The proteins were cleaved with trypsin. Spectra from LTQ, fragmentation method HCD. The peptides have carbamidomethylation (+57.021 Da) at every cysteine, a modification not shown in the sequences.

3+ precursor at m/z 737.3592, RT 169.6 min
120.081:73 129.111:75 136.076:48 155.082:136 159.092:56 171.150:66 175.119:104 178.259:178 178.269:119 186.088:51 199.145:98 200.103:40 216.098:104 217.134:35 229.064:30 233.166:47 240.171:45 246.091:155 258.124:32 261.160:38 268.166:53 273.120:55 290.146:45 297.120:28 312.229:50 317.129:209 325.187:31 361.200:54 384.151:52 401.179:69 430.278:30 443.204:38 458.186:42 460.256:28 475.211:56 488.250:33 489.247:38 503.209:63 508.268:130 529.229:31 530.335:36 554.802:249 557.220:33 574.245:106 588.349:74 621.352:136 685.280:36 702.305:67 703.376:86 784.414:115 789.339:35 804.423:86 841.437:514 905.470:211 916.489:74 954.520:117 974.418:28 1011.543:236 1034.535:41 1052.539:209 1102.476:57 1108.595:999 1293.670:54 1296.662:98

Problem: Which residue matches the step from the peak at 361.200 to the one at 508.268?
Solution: Between the peaks lies a gap of 147.068, matching phenylalanine (F), for which the residue mass is 147.068.

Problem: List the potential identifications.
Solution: MNAWAQSQGQPGLGYIFWR 99%

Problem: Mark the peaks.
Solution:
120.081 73 imm. F
129.111 75 none
136.076 48 imm. Y
155.082 136 int PG
159.092 56 imm. W
171.150 66 none
175.119 104 y1
178.259 178 none
178.269 119 none
186.088 51 int NA
199.145 98 none
200.103 40 int AQ
216.098 104 int QS
217.134 35 none
229.064 30 b2-NH3
233.166 47 int IF-CO
240.171 45 none
246.091 155 b2
258.124 32 int AW
261.160 38 int IF
268.166 53 int PGL
273.120 55 int SQG
290.146 45 none
297.120 28 none
312.229 50 none
317.129 209 b3
325.187 31 int PGLG
361.200 54 y2
384.151 52 none
401.179 69 int QSQG
430.278 30 none
443.204 38 int NAWA
458.186 42 none
460.256 28 none
475.211 56 a4
488.250 33 int PGLGY
489.247 38 none
503.209 63 b4
508.268 130 y3
529.229 31 none
530.335 36 none
554.802 249 y9^2
557.220 33 b5-NH3
574.245 106 b5
588.349 74 none
621.352 136 y4
685.280 36 b6-NH3
702.305 67 b6
703.376 86 none
784.414 115 y5
789.339 35 b7
804.423 86 none
841.437 514 y6
905.470 211 none
916.489 74 none
954.520 117 y7
974.418 28 b9
1011.543 236 y8
1034.535 41 none
1052.539 209 none
1102.476 57 b10
1108.595 999 y9
1293.670 54 y11
1296.662 98 none
Looks chimeric with: VVIFAGGTGNPFFTTDSAAALR/3 at m/z 738.05, with b2 199.145, b3 312.229, y4 430.278, b5 530.335, y6 588.349, y7 703.376, y8 804.423, y9 905.470, b10 916.489, y10 1052.539, y12 1296.662